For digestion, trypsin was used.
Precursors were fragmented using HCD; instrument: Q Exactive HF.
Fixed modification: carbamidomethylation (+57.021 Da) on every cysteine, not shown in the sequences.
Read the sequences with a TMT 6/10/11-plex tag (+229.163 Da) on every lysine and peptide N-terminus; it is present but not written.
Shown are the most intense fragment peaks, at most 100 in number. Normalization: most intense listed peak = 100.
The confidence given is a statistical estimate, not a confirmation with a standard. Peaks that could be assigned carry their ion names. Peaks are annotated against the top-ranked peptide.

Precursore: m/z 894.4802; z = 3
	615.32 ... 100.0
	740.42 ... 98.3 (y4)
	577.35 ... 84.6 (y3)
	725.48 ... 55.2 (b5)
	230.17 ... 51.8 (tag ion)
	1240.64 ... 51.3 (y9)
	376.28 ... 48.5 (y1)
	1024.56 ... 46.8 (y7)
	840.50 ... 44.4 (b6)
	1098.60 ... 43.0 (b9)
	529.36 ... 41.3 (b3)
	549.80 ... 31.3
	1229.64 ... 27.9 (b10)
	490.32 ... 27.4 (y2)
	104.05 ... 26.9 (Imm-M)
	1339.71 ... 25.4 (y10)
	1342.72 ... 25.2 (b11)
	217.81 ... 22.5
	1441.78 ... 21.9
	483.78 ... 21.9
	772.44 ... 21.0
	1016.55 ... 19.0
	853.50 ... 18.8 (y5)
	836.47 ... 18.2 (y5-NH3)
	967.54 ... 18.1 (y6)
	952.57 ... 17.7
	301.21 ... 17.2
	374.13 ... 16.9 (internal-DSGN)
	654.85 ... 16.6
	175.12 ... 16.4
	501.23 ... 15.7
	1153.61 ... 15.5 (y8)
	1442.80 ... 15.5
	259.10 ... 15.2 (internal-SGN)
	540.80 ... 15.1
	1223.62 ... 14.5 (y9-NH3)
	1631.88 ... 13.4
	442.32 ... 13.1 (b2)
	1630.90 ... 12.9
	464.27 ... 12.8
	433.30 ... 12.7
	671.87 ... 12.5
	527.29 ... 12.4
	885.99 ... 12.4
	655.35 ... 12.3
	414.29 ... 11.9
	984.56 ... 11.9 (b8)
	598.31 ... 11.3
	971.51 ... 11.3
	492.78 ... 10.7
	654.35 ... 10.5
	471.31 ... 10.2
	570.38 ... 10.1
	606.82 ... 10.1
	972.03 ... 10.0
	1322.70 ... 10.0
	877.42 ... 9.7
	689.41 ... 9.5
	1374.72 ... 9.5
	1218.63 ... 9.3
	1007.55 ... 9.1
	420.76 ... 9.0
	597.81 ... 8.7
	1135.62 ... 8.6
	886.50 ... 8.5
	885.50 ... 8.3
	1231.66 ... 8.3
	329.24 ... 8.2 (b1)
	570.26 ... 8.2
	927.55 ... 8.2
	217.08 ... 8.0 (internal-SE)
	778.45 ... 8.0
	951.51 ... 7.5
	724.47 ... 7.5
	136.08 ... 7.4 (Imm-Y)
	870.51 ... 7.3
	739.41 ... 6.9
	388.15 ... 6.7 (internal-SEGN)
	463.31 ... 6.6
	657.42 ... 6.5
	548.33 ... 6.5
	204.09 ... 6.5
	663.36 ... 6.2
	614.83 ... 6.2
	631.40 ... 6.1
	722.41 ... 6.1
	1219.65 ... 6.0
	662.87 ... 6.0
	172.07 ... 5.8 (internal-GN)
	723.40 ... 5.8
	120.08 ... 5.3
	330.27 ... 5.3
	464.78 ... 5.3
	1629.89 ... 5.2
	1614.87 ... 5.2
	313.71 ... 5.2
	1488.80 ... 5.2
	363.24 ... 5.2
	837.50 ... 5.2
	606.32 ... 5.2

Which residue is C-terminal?
K (lysine).

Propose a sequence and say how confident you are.
VLSPVDSGNMLVSEGNLYSNK
Estimated confidence: very high

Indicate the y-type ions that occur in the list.
y1, y2, y3, y4, y5, y6, y7, y8, y9 and y10.

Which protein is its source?
Spectrin beta chain (LOC314251, A6HCB4), residues 1224 to 1244; the same sequence is also encoded elsewhere (other genes: 1).

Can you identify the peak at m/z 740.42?
That's y4 at m/z 740.42, in other words the last 4 residues (YSNK), charge 1+.

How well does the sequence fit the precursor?
A theoretical m/z of 894.4789 puts the error at +1.5 ppm.